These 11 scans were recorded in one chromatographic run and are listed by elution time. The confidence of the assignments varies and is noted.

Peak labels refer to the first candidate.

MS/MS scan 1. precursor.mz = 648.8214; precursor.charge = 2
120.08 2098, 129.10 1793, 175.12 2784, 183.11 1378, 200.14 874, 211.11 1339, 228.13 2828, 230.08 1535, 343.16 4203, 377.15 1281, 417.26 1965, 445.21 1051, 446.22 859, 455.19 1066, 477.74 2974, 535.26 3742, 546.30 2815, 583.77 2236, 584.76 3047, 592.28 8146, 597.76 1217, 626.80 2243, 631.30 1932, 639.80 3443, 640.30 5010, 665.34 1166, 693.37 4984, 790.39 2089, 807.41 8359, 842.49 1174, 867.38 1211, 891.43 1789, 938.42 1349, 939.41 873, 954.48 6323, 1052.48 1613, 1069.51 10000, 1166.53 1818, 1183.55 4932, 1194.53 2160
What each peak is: {"y8": 1069.51, "y6": 807.41, "y9++": 592.28, "y7": 954.48, "precursor-NH3++": 640.30, "y5": 693.37, "y9": 1183.55, "b3": 343.16, "y8++": 535.26, "y7++": 477.74, "b2": 228.13, "y4": 546.30, "y1": 175.12, "y9-NH3++": 583.77, "immonium F": 120.08, "y6-NH3": 790.39, "y3": 417.26, "y9-NH3": 1166.53, "y8-NH3": 1052.48, "int. ND": 230.08, "b2-NH3": 211.11, "int. NDF": 377.15, "a2": 200.14}
Possible identities: {"INDFNFENKR": "99%"}
Order taken from the database: N8-K9

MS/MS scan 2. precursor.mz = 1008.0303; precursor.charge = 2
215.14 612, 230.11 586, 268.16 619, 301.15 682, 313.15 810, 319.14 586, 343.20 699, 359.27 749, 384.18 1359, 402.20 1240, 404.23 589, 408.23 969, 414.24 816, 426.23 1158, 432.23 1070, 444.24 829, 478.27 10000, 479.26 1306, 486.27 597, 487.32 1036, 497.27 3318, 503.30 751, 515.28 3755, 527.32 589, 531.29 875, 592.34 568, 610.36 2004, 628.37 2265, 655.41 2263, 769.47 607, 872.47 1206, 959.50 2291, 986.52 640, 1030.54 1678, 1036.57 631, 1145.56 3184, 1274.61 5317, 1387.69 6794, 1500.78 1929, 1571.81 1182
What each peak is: {"y14": 1387.69, "y13": 1274.61, "b6": 515.28, "b6-H2O": 497.27, "y12": 1145.56, "y10": 959.50, "b7": 628.37, "y7": 655.41, "b7-H2O": 610.36, "y15": 1500.78, "y11": 1030.54, "y9": 872.47, "y16": 1571.81, "b5-H2O": 426.23, "y5": 487.32, "b5": 444.24, "y3": 359.27, "int. SAAI": 343.20, "int. ASAA": 301.15, "b3-H2O": 268.16, "b2": 215.14, "y8": 769.47, "int. ASA": 230.11}
Possible identities: {"LTASAAIIEDASCNPAGALVK": "90%"}

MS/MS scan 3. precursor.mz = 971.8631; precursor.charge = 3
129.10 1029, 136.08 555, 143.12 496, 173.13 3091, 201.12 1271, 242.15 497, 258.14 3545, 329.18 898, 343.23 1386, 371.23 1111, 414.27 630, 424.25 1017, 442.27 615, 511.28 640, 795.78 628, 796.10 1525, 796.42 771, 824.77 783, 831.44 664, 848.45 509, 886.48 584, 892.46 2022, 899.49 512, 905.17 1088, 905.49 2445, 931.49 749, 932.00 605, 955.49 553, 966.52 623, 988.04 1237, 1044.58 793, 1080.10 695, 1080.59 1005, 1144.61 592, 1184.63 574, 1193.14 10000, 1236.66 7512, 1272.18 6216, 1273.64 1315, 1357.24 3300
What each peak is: {"y21++": 1193.14, "y22++": 1236.66, "y23++": 1272.18, "b3": 258.14, "y25++": 1357.24, "a2": 173.13, "y7": 892.46, "a4": 343.23, "b2": 201.12, "y17++": 988.04, "b4": 371.23, "b5-H2O": 424.25, "int. TIN": 329.18, "y18++": 1044.58, "y16++": 931.49, "y19++": 1080.10, "y14++": 831.44, "b6-H2O": 511.28, "a5": 414.27, "b5": 442.27, "y20++": 1144.61, "y21-NH3++": 1184.63, "immonium Y": 136.08, "int. GLA": 242.15}
Possible identities: {"SIGLASPEAILAESRGEVLKPETINYR": "90%"}
Order taken from the database: S1-I2, A12-E13, S14-K20, P21-R27

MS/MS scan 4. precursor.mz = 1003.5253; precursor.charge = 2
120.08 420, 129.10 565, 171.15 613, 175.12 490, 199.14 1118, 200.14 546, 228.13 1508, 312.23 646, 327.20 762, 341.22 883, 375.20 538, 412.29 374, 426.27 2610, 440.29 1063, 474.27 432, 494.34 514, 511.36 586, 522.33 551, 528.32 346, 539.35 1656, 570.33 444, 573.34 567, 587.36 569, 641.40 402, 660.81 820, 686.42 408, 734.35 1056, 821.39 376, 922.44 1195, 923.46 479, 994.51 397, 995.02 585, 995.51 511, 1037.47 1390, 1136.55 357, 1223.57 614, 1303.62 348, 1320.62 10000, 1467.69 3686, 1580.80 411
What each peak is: {"y13": 1320.62, "y14": 1467.69, "b4": 426.27, "b5": 539.35, "int. LN": 228.13, "y10": 1037.47, "y9": 922.44, "b2": 199.14, "int. VLNI": 440.29, "y14++": 734.35, "int. LNI": 341.22, "y13++": 660.81, "int. VLN": 327.20, "b3": 312.23, "y12": 1223.57, "a2": 171.15, "a5": 511.36, "precursor-NH3++": 995.02, "b5-NH3": 522.33, "int. LN-CO": 200.14, "int. NIF": 375.20, "y1": 175.12, "immonium F": 120.08, "b6": 686.42, "precursor-H2O++": 994.51, "y8": 821.39, "y11": 1136.55}
Possible identities: {"VVLNIFPSVDTGTCAQSVR": "90%"}

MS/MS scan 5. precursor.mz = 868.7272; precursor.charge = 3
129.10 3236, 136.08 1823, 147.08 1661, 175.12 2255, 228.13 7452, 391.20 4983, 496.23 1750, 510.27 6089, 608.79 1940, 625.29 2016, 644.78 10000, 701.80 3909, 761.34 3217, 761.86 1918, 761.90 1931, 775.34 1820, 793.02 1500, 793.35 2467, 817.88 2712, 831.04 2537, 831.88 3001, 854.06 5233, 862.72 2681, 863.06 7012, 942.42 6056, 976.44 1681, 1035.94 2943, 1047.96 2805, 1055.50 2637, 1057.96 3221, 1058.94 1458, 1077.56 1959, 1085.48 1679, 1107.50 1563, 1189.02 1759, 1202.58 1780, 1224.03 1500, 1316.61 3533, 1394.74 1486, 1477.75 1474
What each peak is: {"b2": 228.13, "precursor-NH3+++": 863.06, "y4": 510.27, "y8": 942.42, "b3": 391.20, "y11": 1316.61, "y18++": 1057.96, "precursor-H2O+++": 862.72, "y9": 1055.50, "y21+++": 831.04, "y1": 175.12, "y5": 625.29, "immonium Y": 136.08, "y10": 1202.58, "y20++": 1189.02, "y19++": 1107.50, "y20+++": 793.02}
Possible identities: {"INYVYINTPGDNFLSTEDAYTR plus a calcium ion in place of two protons (+37.947 Da), site not determined": "90%"}

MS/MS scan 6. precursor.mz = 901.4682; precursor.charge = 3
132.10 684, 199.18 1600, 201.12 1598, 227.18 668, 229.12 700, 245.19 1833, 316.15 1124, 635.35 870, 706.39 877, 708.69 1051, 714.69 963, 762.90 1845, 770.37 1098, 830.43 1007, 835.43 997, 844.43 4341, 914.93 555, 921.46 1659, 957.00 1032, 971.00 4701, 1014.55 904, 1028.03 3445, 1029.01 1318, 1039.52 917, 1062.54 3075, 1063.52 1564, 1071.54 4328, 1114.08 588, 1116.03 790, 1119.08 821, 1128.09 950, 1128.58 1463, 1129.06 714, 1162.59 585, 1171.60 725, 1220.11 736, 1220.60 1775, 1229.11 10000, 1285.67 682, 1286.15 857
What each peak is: {"b23++": 1229.11, "b18++": 971.00, "b15++": 844.43, "b20++": 1071.54, "b19++": 1028.03, "b20-H2O++": 1062.54, "b14++": 762.90, "y2": 245.19, "b23-NH3++": 1220.60, "b17++": 921.46, "a2": 199.18, "int. TV": 201.12, "int. LSD": 316.15, "b8": 835.43, "b21++": 1128.09, "b10": 1039.52, "y10": 1014.55, "b7": 706.39, "b6": 635.35, "y24-NH3++": 1286.15, "b21-H2O++": 1119.08, "b23-H2O++": 1220.11, "b22++": 1171.60, "int. VE": 229.12, "y1": 132.10, "b2": 227.18, "b22-H2O++": 1162.59}
Possible identities: {"LIGVDHAEGFTVERYPGVNSLSDLI picked at isotope +1": "99%"}
Order taken from the database: G3-H6, G9-F10, T11-R14, P16-G17

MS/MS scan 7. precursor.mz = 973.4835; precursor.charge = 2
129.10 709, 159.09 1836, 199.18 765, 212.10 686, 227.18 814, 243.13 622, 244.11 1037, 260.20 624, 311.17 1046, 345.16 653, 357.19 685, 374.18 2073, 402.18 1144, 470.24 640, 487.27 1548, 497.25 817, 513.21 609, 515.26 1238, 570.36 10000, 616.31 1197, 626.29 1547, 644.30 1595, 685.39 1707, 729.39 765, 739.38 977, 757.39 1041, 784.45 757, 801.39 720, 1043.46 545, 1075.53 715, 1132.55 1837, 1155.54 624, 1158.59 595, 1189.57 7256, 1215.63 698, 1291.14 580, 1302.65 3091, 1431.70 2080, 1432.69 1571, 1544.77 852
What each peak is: {"y5": 570.36, "y12": 1189.57, "y13": 1302.65, "y14": 1431.70, "a4": 374.18, "y11": 1132.55, "immonium W": 159.09, "y6": 685.39, "b6": 644.30, "a5": 487.27, "b6-H2O": 626.29, "b5": 515.26, "a6": 616.31, "b4": 402.18, "int. PNV": 311.17, "b7": 757.39, "int. GW": 244.11, "b7-H2O": 739.38, "y15": 1544.77, "b5-H2O": 497.25, "a7": 729.39, "y7": 784.45, "y10": 1075.53, "y1-H2O": 129.10, "int. PN": 212.10, "int. GWL": 357.19, "int. TGW": 345.16, "y2": 260.20, "int. LE": 243.13}
Possible identities: {"GTGWLEIGGCGMVDPNVLK": "90%"}

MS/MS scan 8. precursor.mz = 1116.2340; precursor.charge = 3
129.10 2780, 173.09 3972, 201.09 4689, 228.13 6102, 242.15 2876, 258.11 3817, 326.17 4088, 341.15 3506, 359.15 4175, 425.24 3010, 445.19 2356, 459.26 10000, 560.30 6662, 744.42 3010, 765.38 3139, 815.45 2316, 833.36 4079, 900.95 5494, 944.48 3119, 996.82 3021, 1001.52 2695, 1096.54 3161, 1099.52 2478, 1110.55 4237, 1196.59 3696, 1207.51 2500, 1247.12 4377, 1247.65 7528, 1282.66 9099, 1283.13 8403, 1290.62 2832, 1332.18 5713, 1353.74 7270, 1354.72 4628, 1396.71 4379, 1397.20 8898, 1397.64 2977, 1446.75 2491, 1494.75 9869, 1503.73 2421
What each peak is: {"y4": 459.26, "y28++": 1494.75, "y24++": 1282.66, "y26++ iso1": 1397.20, "y13": 1353.74, "y5": 560.30, "y25++": 1332.18, "b2": 201.09, "y26++": 1396.71, "y23++": 1247.12, "precursor-NH3+++": 1110.55, "b4": 359.15, "int. PVE": 326.17, "a2": 173.09, "b3": 258.11, "y22++": 1196.59, "b4-H2O": 341.15, "y20++": 1096.54, "b8-H2O": 765.38, "y9": 944.48, "int. PVEV": 425.24, "y7": 744.42, "int. QL": 242.15, "y1-H2O": 129.10, "y8": 815.45}
Possible identities: {"AEGTPVEVATSIDTDFKMTPAQLEAAITPNTK": "90%"}
Order taken from the database: A1-E2, P5-V6, S11-I12, D13-T19, P20-L23, A26-I27, P29-K32

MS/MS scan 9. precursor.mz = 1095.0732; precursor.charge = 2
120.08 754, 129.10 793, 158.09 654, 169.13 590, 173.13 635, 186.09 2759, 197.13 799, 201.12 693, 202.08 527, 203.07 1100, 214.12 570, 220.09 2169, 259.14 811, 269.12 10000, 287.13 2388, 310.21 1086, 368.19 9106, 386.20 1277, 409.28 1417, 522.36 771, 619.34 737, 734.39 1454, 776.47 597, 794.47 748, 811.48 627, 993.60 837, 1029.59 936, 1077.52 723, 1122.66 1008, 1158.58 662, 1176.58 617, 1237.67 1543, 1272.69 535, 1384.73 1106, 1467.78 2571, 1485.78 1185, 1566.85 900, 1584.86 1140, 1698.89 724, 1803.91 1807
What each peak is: {"b3-H2O": 269.12, "b4-H2O": 368.19, "b2": 186.09, "b3": 287.13, "y2": 220.09, "y16": 1803.91, "int. VPVL": 409.28, "b4": 386.20, "y2-NH3": 203.07, "int. PVL": 310.21, "a3": 259.14, "int. VP": 197.13, "int. PVLVI": 522.36, "immonium F": 120.08, "b8": 794.47, "int. TV": 201.12, "a2": 158.09, "int. TV-CO": 173.13, "b8-H2O": 776.47, "int. VP-CO": 169.13, "int. VN": 214.12, "y2-H2O": 202.08}
Possible identities: {"NATVPVLVIKDDIEDFTVNS": "90%"}
Order taken from the database: N1-A2, P5-V8, I9-V18, N19-S20

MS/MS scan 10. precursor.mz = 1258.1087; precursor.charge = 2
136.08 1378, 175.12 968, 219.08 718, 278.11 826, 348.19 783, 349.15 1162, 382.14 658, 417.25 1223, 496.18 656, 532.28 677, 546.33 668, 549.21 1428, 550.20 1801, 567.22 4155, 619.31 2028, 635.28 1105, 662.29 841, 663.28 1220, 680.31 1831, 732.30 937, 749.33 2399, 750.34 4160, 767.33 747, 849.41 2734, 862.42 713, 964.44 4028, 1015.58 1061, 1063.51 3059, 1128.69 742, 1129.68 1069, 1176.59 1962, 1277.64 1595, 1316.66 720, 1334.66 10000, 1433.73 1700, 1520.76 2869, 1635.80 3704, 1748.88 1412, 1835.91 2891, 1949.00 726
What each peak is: {"y12": 1334.66, "y6": 750.34, "b5": 567.22, "y8": 964.44, "y15": 1635.80, "y9": 1063.51, "y17": 1835.91, "y14": 1520.76, "y7": 849.41, "b7-H2O": 749.33, "y5": 619.31, "y10": 1176.59, "b6": 680.31, "b5-NH3": 550.20, "y13": 1433.73, "y11": 1277.64, "y16": 1748.88, "immonium Y": 136.08, "b6-NH3": 663.28, "int. YNA": 349.15, "y1": 175.12, "int. YN": 278.11, "y18": 1949.00, "y12-H2O": 1316.66, "b2": 219.08, "b8-H2O": 862.42, "b3": 382.14, "b4": 496.18}
Possible identities: {"SMYNALSLDSVGTLVDVMSDLER": "99%"}
Order taken from the database: S1-M2, S19-E22

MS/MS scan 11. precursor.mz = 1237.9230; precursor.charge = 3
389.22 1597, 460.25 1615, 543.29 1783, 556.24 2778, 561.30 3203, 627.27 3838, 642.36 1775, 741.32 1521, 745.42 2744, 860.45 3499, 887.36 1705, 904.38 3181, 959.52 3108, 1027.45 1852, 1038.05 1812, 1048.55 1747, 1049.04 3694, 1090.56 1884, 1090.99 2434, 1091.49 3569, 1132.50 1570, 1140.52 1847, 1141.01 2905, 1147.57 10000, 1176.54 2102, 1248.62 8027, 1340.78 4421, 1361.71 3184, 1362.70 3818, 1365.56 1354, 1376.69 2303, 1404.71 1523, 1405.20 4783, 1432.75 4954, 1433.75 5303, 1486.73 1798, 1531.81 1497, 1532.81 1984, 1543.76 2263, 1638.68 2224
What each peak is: {"y12": 1147.57, "y13": 1248.62, "y15 iso1": 1433.75, "y15": 1432.75, "y28++ iso1": 1405.20, "b7": 627.27, "y9": 860.45, "y6": 561.30, "y14": 1361.71, "b9": 904.38, "y10": 959.52, "b6": 556.24, "y8": 745.42, "b16": 1638.68, "y16 iso1": 1532.81, "y11": 1090.56, "y6-H2O": 543.29, "int. PGLFQV": 642.36, "b9-NH3": 887.36, "y5": 460.25, "y4": 389.22, "y28++": 1404.71, "b8": 741.32, "y16": 1531.81}
Possible identities: {"TGDPNAANYGPNDITDPGLFQVALTGMVDALTANGAK, carrying a sodium ion in place of a proton (+21.982 Da) at an undetermined site": "40%"}

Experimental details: The study covers Cellulophaga lytica and Pseudosulfitobacter pseudonitzschiae. Sample conditions: material: cells from agar colonies; medium: RMAR agar (1.2% agar). Protein cleavage by trypsin. The peptide ions were fragmented by HCD; the mass spectrometer was Orbitrap Exploris 480.